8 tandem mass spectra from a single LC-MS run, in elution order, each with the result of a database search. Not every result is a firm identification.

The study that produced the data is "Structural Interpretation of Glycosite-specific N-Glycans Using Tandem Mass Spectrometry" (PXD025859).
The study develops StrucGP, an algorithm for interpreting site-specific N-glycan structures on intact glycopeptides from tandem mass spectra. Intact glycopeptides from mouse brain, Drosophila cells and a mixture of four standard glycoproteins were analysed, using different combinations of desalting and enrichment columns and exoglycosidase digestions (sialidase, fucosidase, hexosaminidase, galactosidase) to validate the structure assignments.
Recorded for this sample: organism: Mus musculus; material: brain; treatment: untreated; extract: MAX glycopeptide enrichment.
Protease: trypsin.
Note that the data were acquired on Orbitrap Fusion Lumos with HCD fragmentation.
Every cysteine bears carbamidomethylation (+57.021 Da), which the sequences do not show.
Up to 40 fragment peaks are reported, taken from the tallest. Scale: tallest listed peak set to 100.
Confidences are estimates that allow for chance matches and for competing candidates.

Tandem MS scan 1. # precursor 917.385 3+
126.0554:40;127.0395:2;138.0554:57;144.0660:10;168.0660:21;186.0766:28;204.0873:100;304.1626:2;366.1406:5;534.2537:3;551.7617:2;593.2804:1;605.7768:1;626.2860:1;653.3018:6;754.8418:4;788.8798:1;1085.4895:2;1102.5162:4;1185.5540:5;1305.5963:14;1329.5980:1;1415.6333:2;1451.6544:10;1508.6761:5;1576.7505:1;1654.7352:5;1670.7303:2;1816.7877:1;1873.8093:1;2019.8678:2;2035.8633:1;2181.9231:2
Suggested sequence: GGPKN(HexNAc5Hex3Fuc1)DTEER (90%)
Modified residues: an N-glycan of composition HexNAc5Hex3Fuc1 on N5
Formula: C107H176N20O63
Calculated mass: 2749.1183 Da
Annotation: 204.0873 HexNAc, 138.0554 HexNAc fragment, 186.0766 HexNAc-H2O, 168.0660 HexNAc-2H2O, 1305.5963 Y1, 1451.6544 Y1+Fuc, 144.0660 HexNAc fragment, 653.3018 b7-17, 1508.6761 Y2, 1654.7352 Y2+Fuc, 366.1406 HexHexNAc, 1102.5162 Y0, 754.8418 Y2^2, 534.2537 y4, 1670.7303 Y3, 551.7617 Y0^2, 304.1626 y2

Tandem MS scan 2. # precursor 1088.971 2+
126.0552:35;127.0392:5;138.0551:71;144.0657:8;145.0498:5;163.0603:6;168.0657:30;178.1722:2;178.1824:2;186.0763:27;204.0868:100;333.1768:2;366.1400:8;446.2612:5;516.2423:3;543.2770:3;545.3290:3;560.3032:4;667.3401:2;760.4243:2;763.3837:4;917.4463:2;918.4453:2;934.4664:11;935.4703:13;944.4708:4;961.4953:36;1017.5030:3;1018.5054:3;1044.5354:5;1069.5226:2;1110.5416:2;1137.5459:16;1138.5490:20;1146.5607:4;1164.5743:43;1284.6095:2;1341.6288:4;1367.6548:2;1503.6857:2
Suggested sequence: no reliable match

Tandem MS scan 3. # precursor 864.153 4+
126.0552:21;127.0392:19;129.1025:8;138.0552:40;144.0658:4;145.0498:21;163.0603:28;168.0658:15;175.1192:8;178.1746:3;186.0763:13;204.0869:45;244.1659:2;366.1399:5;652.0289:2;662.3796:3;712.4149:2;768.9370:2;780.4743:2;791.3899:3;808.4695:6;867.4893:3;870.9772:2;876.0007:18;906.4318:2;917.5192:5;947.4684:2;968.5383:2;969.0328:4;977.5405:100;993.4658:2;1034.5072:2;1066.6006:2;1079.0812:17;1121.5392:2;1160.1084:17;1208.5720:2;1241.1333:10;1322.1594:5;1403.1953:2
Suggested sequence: LTN(HexNAc2Hex8)VTRPTGVVTSLHR (90%)
Modified residues: an N-glycan of composition HexNAc2Hex8 on N3
Formula: C139H237N27O73
Calculated mass: 3452.5663 Da
Annotation: 977.5405 Y1^2, 204.0869 HexNAc, 138.0552 HexNAc fragment, 876.0007 Y0^2, 1079.0812 Y2^2, 1160.1084 Y3^2, 168.0658 HexNAc-2H2O, 186.0763 HexNAc-H2O, 1241.1333 Y4^2, 175.1192 y1, 366.1399 HexHexNAc, 1322.1594 Y5^2, 144.0658 HexNAc fragment, 662.3796 y12^2, 652.0289 Y1^3, 1066.6006 y10, 712.4149 y6, 768.9370 y14^2

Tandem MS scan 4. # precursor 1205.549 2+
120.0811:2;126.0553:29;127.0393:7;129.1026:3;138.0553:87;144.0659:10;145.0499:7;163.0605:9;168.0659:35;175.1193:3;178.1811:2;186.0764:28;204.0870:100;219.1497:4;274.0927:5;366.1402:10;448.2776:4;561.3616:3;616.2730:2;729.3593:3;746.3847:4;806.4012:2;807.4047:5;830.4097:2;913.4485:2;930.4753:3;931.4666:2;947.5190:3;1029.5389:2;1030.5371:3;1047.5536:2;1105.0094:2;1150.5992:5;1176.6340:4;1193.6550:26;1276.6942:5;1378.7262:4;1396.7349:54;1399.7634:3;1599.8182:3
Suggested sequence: VFGSQNLTTVK carrying about 1216 Da of N-glycan of unsettled composition (90%)
Annotation: 204.0870 HexNAc, 138.0553 HexNAc fragment, 1396.7349 Y1, 168.0659 HexNAc-2H2O, 186.0764 HexNAc-H2O, 1193.6550 Y0, 366.1402 HexHexNAc, 144.0659 HexNAc fragment, 746.3847 b7, 448.2776 y4, 219.1497 a2, 930.4753 b9-18, 729.3593 b7-17, 1030.5371 b10-18 isotope, 129.1026 y1-18, 561.3616 y5, 1599.8182 Y2, 947.5190 y9, 1029.5389 b10-18, 830.4097 b8-17, 616.2730 b6-17, 1047.5536 b10, 120.0811 F immonium

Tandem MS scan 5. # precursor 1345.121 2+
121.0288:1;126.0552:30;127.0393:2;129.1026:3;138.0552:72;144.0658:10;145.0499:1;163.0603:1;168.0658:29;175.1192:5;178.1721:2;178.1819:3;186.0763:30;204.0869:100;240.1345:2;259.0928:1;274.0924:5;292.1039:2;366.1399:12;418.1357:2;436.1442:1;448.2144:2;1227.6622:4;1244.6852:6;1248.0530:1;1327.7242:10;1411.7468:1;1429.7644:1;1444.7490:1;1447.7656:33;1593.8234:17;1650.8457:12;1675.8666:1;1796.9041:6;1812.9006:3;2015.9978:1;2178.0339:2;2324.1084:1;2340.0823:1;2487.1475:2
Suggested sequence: IETILLNGTDR plus an N-glycan near 1445 Da; its composition is open (90%)
Annotation: 204.0869 HexNAc, 138.0552 HexNAc fragment, 1447.7656 Y1, 186.0763 HexNAc-H2O, 168.0658 HexNAc-2H2O, 1593.8234 Y1+Fuc, 366.1399 HexHexNAc, 1650.8457 Y2, 144.0658 HexNAc fragment, 1796.9041 Y2+Fuc, 1244.6852 Y0, 175.1192 y1, 1812.9006 Y3, 448.2144 y4

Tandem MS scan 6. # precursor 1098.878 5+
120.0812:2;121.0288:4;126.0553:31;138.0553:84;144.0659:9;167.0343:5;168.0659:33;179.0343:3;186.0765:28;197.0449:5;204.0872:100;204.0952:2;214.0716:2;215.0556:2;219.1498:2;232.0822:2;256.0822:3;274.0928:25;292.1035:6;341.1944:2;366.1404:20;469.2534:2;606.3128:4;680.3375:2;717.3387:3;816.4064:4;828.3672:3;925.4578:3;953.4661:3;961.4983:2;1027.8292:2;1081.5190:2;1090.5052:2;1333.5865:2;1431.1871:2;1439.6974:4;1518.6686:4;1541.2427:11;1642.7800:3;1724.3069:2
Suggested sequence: VFFGEHVHGATINFTMENQIHQHGK plus an N-glycan near 2612 Da; its composition is open (90%)
Annotation: 204.0872 HexNAc, 138.0553 HexNAc fragment, 168.0659 HexNAc-2H2O, 186.0765 HexNAc-H2O, 274.0928 NeuAc-H2O, 366.1404 HexHexNAc, 1541.2427 Y1^2, 144.0659 HexNAc fragment, 292.1035 NeuAc, 816.4064 b7, 1439.6974 Y0^2, 606.3128 y5, 953.4661 b8, 1642.7800 Y2^2, 717.3387 b6, 341.1944 y3, 1081.5190 b10, 469.2534 y4, 219.1498 a2, 120.0812 F immonium, 961.4983 y8, 1027.8292 Y1^3

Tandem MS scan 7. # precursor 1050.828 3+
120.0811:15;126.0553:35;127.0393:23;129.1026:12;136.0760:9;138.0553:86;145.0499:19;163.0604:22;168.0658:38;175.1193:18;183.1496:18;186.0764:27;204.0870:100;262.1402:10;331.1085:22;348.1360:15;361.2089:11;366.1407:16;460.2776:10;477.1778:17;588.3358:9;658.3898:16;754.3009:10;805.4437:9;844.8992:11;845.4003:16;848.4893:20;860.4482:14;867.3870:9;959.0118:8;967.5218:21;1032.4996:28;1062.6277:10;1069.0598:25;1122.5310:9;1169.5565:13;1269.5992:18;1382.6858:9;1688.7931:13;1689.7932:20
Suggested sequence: EKDLNNSATIFLQVVDK carrying about 1216 Da of N-glycan of unsettled composition (90%)
Annotation: 204.0870 HexNAc, 138.0553 HexNAc fragment, 168.0658 HexNAc-2H2O, 186.0764 HexNAc-H2O, 1069.0598 Y1^2, 967.5218 Y0^2, 848.4893 y7, 366.1407 HexHexNAc, 120.0811 F immonium, 129.1026 y1-18, 361.2089 y3, 262.1402 y2, 1062.6277 y9, 460.2776 y4, 588.3358 y5

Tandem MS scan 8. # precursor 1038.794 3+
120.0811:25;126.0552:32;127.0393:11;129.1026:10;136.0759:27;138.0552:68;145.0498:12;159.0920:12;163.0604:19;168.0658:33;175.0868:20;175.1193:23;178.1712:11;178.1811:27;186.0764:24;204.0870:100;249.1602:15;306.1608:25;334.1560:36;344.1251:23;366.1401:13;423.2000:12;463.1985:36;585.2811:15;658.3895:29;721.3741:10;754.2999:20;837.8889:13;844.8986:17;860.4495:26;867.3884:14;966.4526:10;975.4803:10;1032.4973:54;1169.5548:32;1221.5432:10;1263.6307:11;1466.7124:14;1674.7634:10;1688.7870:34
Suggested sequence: no peptide assigned